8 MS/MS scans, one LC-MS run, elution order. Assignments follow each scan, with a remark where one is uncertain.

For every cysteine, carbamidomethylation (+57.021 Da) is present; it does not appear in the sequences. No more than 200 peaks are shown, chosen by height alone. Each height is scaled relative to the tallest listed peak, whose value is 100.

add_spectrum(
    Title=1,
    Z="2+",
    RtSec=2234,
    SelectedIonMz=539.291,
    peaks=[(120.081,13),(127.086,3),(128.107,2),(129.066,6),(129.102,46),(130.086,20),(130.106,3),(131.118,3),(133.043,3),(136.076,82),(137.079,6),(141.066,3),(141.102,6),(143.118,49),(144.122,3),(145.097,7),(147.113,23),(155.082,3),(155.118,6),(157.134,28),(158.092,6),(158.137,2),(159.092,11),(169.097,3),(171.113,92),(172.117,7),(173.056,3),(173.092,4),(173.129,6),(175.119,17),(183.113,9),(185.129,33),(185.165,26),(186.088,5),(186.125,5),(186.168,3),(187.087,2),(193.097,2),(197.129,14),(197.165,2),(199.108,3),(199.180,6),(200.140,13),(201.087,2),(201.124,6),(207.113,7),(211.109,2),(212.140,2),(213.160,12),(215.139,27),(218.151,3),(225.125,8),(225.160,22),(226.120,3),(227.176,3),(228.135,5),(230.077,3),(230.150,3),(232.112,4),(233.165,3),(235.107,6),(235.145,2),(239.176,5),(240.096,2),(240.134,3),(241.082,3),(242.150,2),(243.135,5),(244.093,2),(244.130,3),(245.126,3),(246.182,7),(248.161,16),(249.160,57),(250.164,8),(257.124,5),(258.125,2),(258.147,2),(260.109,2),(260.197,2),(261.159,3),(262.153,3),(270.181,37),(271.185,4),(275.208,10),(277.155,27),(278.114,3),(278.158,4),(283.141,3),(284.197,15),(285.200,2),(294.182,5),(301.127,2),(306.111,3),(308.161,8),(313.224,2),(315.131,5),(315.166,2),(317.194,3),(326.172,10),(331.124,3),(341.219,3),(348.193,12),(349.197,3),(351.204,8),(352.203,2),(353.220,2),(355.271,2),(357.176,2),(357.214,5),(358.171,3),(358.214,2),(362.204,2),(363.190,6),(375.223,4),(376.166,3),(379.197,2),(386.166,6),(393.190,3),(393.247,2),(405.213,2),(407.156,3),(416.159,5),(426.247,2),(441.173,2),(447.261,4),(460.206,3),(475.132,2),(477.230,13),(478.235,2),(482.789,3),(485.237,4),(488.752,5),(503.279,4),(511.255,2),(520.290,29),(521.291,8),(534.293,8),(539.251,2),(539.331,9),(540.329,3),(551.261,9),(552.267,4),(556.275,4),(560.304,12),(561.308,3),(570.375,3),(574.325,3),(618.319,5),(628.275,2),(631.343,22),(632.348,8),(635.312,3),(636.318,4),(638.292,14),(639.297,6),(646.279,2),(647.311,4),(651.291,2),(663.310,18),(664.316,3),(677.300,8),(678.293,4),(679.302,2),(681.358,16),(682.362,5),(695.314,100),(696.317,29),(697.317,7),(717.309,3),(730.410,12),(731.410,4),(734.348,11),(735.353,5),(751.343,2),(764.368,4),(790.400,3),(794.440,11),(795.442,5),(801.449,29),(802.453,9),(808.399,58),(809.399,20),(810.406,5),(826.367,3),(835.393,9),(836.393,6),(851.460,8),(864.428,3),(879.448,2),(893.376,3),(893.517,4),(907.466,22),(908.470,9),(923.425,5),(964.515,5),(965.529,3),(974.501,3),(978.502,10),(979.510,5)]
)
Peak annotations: a2 = 143.12, a2 isotope = 144.12, y1-NH3 = 158.09, b2 = 171.11, b2 isotope = 172.12, y1 = 175.12, int(LGS-H2O) = 240.13, y2-NH3 = 245.13, int(LGS) = 258.15, y2 = 262.15, b3 = 270.18, b3 isotope = 271.19, int(AVL) = 284.20, int(AVL) isotope = 285.20, int(LGSG) = 315.17, int(AVLG) = 341.22, int(VLGS) = 357.21, int(VLGS) isotope = 358.21, y3-NH3 = 376.17, y3 = 393.19, y5 = 551.26, y5 isotope = 552.27, y6 = 638.29, y6 isotope = 639.30, y7-H2O = 677.30, y7-NH3 = 678.29, y7-NH3 isotope = 679.30, y7 = 695.31, y7 isotope = 696.32, y7 2nd isotope = 697.32, y8 = 808.40, y8 isotope = 809.40, y8 2nd isotope = 810.41, y9 = 907.47, y9 isotope = 908.47, y10 = 978.50, y10 isotope = 979.51
Top candidate: VAVLGSGTMSR - 99%
Formula: C44H80N14O15S
Theoretical neutral mass: 1076.5648 Da
Matched intensity: 32%

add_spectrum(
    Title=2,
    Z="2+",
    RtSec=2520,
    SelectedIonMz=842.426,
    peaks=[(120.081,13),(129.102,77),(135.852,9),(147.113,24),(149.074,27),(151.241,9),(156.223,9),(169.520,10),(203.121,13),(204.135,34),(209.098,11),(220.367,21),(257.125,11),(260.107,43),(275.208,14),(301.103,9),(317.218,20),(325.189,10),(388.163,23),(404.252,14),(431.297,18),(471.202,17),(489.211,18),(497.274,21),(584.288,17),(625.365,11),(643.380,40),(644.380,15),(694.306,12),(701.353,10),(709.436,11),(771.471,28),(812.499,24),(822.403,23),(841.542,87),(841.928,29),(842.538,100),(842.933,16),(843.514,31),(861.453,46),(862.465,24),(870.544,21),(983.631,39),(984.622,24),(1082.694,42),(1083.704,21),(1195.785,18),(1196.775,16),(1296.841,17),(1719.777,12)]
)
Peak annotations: immonium F = 120.08, y1-H2O = 129.10, y1 = 147.11, y2 = 204.14, y3 = 317.22, b6 = 694.31, b7 = 822.40, prec++ = 841.93, y9 = 861.45
Top candidate: KSDSEFKPASM(ox)AALGK as its M+1 isotope - 90%
Formula: C72H119N19O25S
Theoretical neutral mass: 1681.8345 Da
Matched intensity: 23%

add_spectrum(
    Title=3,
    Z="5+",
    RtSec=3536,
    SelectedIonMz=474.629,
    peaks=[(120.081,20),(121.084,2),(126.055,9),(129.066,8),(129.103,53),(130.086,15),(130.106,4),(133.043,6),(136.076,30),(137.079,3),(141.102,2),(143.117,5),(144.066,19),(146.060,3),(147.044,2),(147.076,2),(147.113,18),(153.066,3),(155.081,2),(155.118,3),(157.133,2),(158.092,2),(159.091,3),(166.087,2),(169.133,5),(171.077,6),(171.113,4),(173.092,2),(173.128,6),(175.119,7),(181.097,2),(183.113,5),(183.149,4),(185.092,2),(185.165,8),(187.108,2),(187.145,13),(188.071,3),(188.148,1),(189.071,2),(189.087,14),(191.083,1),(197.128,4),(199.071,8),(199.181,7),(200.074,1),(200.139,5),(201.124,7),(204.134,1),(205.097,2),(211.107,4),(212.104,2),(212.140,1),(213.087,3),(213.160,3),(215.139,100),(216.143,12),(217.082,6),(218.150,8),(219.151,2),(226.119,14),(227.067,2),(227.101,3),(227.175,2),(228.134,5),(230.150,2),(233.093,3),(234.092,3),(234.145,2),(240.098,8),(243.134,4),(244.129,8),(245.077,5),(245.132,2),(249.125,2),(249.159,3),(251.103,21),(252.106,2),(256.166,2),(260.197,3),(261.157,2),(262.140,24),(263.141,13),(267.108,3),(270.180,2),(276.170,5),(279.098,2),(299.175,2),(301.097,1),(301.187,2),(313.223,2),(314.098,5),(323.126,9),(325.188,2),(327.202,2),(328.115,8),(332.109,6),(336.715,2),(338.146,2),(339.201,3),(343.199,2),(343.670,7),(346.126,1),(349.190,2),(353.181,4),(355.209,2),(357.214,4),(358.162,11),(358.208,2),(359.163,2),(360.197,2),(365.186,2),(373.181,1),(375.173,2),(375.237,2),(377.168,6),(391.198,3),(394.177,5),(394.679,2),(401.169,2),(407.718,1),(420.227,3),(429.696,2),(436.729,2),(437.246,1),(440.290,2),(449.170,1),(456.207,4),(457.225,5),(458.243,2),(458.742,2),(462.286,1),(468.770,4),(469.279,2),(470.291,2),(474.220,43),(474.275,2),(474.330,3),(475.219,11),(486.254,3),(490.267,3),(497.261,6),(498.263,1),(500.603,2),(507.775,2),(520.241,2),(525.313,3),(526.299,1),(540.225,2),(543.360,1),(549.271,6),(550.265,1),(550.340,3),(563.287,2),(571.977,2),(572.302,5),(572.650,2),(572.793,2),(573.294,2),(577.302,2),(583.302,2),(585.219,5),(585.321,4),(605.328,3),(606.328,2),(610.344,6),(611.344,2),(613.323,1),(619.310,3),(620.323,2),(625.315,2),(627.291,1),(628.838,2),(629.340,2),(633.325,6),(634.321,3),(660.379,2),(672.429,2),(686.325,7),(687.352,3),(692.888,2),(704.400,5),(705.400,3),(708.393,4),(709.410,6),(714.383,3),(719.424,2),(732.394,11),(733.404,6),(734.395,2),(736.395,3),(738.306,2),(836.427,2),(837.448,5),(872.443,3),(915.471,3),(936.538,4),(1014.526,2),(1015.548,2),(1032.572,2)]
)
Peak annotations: y1-H2O = 129.10, y1-NH3 = 130.09, y1-H2O isotope = 130.11, immonium C(cam) = 133.04, immonium Y = 136.08, immonium Y isotope = 137.08, y1 = 147.11, a2 = 189.09, b2-H2O = 199.07, b2-H2O isotope = 200.07, y2-H2O = 200.14, y2-NH3 = 201.12, b2 = 217.08, y2 = 218.15, y2 isotope = 219.15, b3-H2O = 314.10, b3 = 332.11, int(HEA) = 338.15, y6++ = 343.67, y3 = 349.19, int(LDK) = 357.21, int(CTL) = 375.17, y7++ = 407.72, y4 = 420.23, y8++ = 458.24, y8++ isotope = 458.74, int(DKIE) = 486.25, y13+++ = 500.60, y9++ = 507.78, y5 = 549.27, y10-H2O++ = 563.29, y15+++ = 571.98, y11-NH3++ = 620.32, y11++ = 628.84, y11++ isotope = 629.34, y6 = 686.33, y12++ = 692.89, y8 = 915.47
Top candidate: DTN(deam)YCTLDKIEVTKHEAMAK as its M+1 isotope - 90%
Formula: C100H162N26O36S2
Theoretical neutral mass: 2367.1086 Da
Matched intensity: 25%

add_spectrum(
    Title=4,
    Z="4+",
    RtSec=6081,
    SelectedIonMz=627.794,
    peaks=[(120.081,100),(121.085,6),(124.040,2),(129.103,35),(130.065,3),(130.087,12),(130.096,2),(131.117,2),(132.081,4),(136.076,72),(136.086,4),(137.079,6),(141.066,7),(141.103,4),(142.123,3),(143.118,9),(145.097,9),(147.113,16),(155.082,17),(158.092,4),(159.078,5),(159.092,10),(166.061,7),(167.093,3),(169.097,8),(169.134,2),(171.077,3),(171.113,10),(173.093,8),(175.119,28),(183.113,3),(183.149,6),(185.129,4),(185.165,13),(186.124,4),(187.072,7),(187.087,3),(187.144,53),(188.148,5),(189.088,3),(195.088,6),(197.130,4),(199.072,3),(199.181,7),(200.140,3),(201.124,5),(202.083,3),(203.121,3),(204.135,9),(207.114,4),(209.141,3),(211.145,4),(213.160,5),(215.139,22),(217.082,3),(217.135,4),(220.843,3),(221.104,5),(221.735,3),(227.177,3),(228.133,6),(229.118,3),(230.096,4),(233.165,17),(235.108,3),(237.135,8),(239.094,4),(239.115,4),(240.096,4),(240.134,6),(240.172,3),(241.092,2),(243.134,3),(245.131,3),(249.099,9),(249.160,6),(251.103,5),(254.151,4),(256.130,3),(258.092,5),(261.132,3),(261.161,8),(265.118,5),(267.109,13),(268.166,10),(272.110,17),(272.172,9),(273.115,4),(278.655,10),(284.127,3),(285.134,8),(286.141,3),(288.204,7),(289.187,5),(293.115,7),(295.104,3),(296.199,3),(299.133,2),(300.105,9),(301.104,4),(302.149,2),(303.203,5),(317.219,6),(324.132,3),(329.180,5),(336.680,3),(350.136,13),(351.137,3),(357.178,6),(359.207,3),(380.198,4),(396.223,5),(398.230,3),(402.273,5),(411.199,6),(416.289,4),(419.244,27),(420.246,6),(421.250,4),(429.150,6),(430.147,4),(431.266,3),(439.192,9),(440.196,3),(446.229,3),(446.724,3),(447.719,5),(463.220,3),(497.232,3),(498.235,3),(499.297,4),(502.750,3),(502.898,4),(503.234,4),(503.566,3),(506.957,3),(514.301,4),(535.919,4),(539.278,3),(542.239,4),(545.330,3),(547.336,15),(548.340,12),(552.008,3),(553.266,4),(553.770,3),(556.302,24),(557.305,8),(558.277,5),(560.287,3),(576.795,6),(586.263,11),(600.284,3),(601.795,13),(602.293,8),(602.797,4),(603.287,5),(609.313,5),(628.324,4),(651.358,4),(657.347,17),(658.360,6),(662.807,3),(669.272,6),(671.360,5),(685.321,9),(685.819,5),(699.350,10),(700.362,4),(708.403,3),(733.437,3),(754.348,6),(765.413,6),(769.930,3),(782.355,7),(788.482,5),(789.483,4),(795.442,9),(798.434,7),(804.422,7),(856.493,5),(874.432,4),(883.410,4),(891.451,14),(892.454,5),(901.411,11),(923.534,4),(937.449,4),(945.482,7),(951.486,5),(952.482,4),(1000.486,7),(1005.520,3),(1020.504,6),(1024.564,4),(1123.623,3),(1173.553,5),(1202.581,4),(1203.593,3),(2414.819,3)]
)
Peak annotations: immonium F = 120.08, immonium F isotope = 121.09, immonium Y = 136.08, immonium Y isotope = 137.08, a2 = 145.10, b2-H2O = 155.08, y1-NH3 = 158.09, b2 = 173.09, y1 = 175.12, y4++ = 278.66, b3-H2O = 284.13, y2 = 288.20, int(HGE) = 324.13, y5++ = 329.18, int(GEY) = 350.14, int(GEY) isotope = 351.14, a4 = 411.20, y3 = 419.24, y3 isotope = 420.25, y3 2nd isotope = 421.25, b4 = 439.19, b4 isotope = 440.20, y7++ = 446.23, int(FISD) = 463.22, y12+++ = 502.90, y12+++ isotope = 503.23, y12+++ 2nd isotope = 503.57, y13+++ = 535.92, y4-NH3 = 539.28, y18++++ = 552.01, y4 = 556.30, y4 isotope = 557.31, b5 = 586.26, y5 = 657.35, y11++ = 685.32, y11++ isotope = 685.82, b6 = 699.35, y6 = 804.42, y7-NH3 = 874.43, b8-H2O = 883.41, y7 = 891.45, y7 isotope = 892.45, b8 = 901.41, b9 = 1000.49, y8 = 1020.50
Top candidate: ATEHFISDVHGEYESFTHMLR as its M+2 isotope - 99%
Formula: C111H160N30O35S
Theoretical neutral mass: 2505.1383 Da
Matched intensity: 37%

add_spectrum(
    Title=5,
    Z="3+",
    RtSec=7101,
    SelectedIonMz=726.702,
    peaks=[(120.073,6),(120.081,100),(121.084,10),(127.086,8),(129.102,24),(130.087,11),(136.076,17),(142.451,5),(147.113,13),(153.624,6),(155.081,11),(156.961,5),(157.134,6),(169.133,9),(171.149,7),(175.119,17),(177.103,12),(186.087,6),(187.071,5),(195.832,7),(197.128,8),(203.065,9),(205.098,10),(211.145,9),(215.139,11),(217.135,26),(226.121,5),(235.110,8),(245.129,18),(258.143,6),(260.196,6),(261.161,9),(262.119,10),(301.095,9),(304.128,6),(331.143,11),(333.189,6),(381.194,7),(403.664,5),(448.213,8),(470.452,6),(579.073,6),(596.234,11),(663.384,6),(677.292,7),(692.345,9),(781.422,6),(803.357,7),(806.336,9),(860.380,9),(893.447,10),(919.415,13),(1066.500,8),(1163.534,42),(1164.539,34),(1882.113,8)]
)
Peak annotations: immonium F = 120.08, immonium F isotope = 121.08, y1 = 175.12, y2-NH3 = 245.13, y3 = 333.19, y7++ = 403.66, y4 = 448.21, y6 = 677.29, y7 = 806.34, y8 = 919.42, y9 = 1066.50, y10 = 1163.53, y10 isotope = 1164.54
Top candidate: QLVSVATAMIPFLENDDASR as its M+1 isotope - 90%
Formula: C94H153N25O32S
Theoretical neutral mass: 2176.0834 Da
Matched intensity: 42%

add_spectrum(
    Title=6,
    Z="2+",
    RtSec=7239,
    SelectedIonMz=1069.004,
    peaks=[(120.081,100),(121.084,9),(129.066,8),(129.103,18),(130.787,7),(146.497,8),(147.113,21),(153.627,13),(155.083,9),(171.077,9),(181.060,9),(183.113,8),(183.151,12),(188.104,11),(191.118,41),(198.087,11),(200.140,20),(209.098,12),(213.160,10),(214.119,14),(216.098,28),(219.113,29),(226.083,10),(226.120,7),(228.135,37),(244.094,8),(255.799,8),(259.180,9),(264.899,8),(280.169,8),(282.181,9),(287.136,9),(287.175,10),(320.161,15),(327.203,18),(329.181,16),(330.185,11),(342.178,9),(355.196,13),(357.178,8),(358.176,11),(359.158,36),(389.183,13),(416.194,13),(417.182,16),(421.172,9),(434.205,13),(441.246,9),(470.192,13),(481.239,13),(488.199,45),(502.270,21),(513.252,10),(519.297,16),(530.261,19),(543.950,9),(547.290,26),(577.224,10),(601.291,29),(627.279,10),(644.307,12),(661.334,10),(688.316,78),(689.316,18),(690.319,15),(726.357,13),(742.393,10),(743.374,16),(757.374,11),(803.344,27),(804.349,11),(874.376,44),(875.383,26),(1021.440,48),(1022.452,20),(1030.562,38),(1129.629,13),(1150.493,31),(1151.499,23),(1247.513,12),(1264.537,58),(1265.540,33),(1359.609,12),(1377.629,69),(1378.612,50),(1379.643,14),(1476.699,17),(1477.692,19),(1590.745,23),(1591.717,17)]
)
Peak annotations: immonium F = 120.08, immonium F isotope = 121.08, y1-H2O = 129.10, y1 = 147.11, int(TN-CO) = 188.10, a2 = 191.12, int(TN-H2O) = 198.09, int(NL-CO) = 200.14, int(VL) = 213.16, int(NV) = 214.12, int(TN) = 216.10, b2 = 219.11, int(NE-H2O) = 226.08, int(NL) = 228.14, int(NE) = 244.09, int(ATN) = 287.14, b3 = 320.16, int(LNV) = 327.20, int(TNL) = 329.18, int(NLN) = 342.18, int(LNE) = 357.18, y3 = 359.16, b4-H2O = 416.19, b4-NH3 = 417.18, int(FADS) = 421.17, b4 = 434.21, int(NLNV) = 441.25, y4-H2O = 470.19, y4 = 488.20, a5 = 519.30, b5-NH3 = 530.26, b5 = 547.29, y5 = 601.29, b6-NH3 = 644.31, b6 = 661.33, y6 = 688.32, y6 isotope = 689.32, y6 2nd isotope = 690.32, b7-H2O = 742.39, b7-NH3 = 743.37, y7 = 803.34, y7 isotope = 804.35, y8 = 874.38, y8 isotope = 875.38, y9 = 1021.44, y10 = 1150.49, y10 isotope = 1151.50, y11-NH3 = 1247.51, y11 = 1264.54, y11 isotope = 1265.54, y12-H2O = 1359.61, y12 = 1377.63, y13 = 1476.70, y13 isotope = 1477.69, y14 = 1590.75
Top candidate: FATNLNVLNEFADSLEN(-nh3)DK - 75%; something else - 25%

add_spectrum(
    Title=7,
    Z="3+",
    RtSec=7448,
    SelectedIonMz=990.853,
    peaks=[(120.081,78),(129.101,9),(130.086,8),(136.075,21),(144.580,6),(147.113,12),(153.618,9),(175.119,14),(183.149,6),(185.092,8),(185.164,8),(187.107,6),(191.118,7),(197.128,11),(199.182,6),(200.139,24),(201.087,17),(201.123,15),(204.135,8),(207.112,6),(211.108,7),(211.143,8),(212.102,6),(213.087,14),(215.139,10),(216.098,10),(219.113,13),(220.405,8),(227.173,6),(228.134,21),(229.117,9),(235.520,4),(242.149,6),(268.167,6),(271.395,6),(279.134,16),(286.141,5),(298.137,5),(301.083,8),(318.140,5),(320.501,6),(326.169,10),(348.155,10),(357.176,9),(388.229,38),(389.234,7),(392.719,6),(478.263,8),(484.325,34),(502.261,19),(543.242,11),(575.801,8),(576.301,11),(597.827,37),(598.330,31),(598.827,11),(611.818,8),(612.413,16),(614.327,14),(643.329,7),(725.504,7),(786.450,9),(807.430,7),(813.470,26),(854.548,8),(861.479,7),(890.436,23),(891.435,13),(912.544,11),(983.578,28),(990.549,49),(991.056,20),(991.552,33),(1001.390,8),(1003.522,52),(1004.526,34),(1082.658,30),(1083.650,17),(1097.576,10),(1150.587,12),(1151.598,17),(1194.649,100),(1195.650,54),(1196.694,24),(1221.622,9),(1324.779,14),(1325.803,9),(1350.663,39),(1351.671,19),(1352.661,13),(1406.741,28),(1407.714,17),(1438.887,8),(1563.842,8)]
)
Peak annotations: immonium F = 120.08, immonium Y = 136.08, y1 = 175.12, int(PD-CO) = 185.09, int(FA-CO) = 191.12, int(VP) = 197.13, int(IN-CO) = 200.14, int(AE) = 201.09, int(DI-CO) = 201.12, int(PD) = 213.09, int(FA) = 219.11, int(IN) = 228.13, int(DI) = 229.12, y6-NH3++ = 279.13, int(VAN(deam)) = 286.14, int(FAE) = 348.16, y4 = 388.23, y4 isotope = 389.23, b8++ = 502.26, b9++ = 575.80, b9++ isotope = 576.30, y12++ = 597.83, y12++ isotope = 598.33, y12++ 2nd isotope = 598.83, y8 = 786.45, b7 = 890.44, b7 isotope = 891.44, b8 = 1003.52, b8 isotope = 1004.53, y11 = 1097.58, b9 = 1150.59, b9 isotope = 1151.60, y12 = 1194.65, y12 isotope = 1195.65, b10 = 1221.62, b11 = 1350.66, b11 isotope = 1351.67, y14 = 1406.74
Top candidate: RINVDYEIFAEIVPDPPVDIVAN(deam)GVGR as its M+2 isotope - 75%; something else - 25%

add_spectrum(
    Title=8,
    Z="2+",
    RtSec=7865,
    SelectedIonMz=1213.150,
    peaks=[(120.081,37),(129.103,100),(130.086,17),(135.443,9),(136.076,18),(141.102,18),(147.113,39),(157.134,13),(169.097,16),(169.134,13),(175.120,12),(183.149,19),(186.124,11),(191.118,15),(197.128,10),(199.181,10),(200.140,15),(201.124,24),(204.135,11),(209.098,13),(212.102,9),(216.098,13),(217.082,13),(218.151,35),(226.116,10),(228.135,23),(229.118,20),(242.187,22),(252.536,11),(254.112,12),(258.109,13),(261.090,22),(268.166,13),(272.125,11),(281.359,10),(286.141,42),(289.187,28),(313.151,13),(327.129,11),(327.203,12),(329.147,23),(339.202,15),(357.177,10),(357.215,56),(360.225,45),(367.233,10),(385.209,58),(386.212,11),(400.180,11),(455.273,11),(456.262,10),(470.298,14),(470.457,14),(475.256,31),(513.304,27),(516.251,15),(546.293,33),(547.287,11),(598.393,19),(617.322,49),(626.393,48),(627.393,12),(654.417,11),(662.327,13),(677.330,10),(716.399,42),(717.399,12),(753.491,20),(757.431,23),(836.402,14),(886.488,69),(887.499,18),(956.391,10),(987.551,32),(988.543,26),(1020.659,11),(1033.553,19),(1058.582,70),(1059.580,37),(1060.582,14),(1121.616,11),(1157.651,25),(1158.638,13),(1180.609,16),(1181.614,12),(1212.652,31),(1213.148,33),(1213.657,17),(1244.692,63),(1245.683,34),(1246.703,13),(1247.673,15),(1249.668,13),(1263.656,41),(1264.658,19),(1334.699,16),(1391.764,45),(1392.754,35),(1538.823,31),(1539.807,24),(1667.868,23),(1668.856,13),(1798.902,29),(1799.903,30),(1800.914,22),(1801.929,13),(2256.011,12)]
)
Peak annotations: immonium F = 120.08, y1-H2O = 129.10, y1-NH3 = 130.09, y1 = 147.11, y2-H2O = 200.14, y2-NH3 = 201.12, y2 = 218.15, int(DL) = 229.12, b2 = 242.19, int(AAD) = 258.11, int(ME) = 261.09, int(DLG) = 286.14, y3 = 289.19, int(AADA) = 329.15, b3-H2O = 339.20, int(VAAD) = 357.18, b3 = 357.22, y4 = 360.23, int(DLGV) = 385.21, int(DLGV) isotope = 386.21, b4 = 470.30, y5 = 475.26, y6 = 546.29, a6 = 598.39, y7 = 617.32, b6 = 626.39, b6 isotope = 627.39, y8 = 716.40, y8 isotope = 717.40, b7 = 757.43, b8 = 886.49, b8 isotope = 887.50, y11 = 987.55, b9 = 1033.55, y12 = 1058.58, y12 isotope = 1059.58, y12 2nd isotope = 1060.58, y13 = 1157.65, b10 = 1180.61, b10 isotope = 1181.61, prec++ = 1212.65, prec++ isotope = 1213.15, prec++ 2nd isotope = 1213.66, y14 = 1244.69, y15 = 1391.76, b14 = 1538.82, y17 = 1667.87, y18 = 1798.90, y18 isotope = 1799.90, y18 2nd isotope = 1800.91, y18 3rd isotope = 1801.93
Top candidate: LKDLGVMEFFSVATGIVAADAAAK as its M+1 isotope - 99%
Formula: C110H178N26O33S
Theoretical neutral mass: 2423.2770 Da
Matched intensity: 65%

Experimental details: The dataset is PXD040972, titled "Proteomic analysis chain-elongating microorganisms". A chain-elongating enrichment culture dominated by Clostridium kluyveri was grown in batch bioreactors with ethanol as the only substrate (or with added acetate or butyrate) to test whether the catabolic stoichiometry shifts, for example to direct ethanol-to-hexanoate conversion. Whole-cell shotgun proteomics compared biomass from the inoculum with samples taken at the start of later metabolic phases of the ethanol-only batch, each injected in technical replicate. Proteins were cut into peptides with trypsin. Acquired on Q Exactive with HCD.